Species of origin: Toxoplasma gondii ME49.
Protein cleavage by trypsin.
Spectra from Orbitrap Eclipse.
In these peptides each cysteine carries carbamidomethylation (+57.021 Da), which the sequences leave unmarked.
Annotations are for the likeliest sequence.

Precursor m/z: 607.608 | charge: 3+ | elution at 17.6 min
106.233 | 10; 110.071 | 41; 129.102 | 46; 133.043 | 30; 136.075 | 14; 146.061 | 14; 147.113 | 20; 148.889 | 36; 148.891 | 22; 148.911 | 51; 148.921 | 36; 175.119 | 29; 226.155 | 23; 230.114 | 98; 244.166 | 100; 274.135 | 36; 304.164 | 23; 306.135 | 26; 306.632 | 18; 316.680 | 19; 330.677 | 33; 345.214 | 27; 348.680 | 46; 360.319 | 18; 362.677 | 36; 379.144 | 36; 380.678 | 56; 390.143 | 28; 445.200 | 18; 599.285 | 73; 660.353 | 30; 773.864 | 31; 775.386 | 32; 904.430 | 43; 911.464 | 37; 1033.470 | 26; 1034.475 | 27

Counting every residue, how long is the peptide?
It has 15 residues.

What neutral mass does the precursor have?
Applying (m/z − 1.00728) × 3 yields 1819.802 Da.

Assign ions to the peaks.
147.113 → y1 +K
244.166 → y2 +P
345.214 → y3 +T
660.353 → y6 +ESV
775.386 → y7 +D
904.430 → y8 +E
1033.470 → y9 +E
129.102 → y1-H2O
226.155 → y2-H2O
110.071 → H immonium
1034.475 → y9 isotope

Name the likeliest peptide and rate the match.
HKDM(+15.99)M(+15.99)LEEDESVTPK (0.99)

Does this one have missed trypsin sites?
Yes: after K2 (1 in all).

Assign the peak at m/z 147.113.
The peak at m/z 147.113 is assigned to y1, which represents the last residue (K), charge 1+.

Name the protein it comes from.
Uncharacterized protein (TGME49_217680, S8EUV4), residues 2125 to 2139.

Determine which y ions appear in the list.
y1, y2, y3, y6, y7, y8 and y9.